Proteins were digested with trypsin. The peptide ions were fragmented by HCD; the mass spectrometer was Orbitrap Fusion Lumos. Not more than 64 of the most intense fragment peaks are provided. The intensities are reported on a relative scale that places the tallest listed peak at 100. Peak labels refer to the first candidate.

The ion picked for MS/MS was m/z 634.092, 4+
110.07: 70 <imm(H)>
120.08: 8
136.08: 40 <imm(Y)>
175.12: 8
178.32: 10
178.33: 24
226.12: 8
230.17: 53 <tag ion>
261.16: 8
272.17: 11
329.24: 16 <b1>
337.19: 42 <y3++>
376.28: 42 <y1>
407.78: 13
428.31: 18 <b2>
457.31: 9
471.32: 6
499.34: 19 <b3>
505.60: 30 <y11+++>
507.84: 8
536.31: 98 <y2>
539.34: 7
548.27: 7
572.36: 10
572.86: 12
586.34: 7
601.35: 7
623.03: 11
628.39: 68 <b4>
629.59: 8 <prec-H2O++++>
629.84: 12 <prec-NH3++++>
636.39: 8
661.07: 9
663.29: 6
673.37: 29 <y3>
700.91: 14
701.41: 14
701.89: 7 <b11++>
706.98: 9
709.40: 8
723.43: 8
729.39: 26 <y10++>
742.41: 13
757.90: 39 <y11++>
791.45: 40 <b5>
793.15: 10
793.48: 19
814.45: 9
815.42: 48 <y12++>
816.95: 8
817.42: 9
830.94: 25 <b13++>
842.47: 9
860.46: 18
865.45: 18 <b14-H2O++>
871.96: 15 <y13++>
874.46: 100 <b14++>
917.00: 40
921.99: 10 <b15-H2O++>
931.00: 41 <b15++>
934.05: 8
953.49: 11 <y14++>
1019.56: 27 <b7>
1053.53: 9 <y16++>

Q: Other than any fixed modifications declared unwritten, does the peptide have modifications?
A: Yes. Mods: a TMT 6/10/11-plex tag on the N-terminus, deamidation on N7, carbamidomethylation on C17 and a TMT 6/10/11-plex tag on K18.

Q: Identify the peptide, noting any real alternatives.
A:
1. [TMT6plex]-VVAEYLN[Deamidated]GAVREESIHC[Carbamidomethyl]K[TMT6plex] 0.99

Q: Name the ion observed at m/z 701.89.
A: m/z 701.89: b11++, the first 11 residues (VVAEYLNGAVR), charge 2+.

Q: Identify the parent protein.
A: Large ribosomal subunit protein mL43 (MRPL43, Q8N983), residues 75 to 92.

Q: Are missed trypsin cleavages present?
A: The missed-cleavage count is 1, with no cut after R11.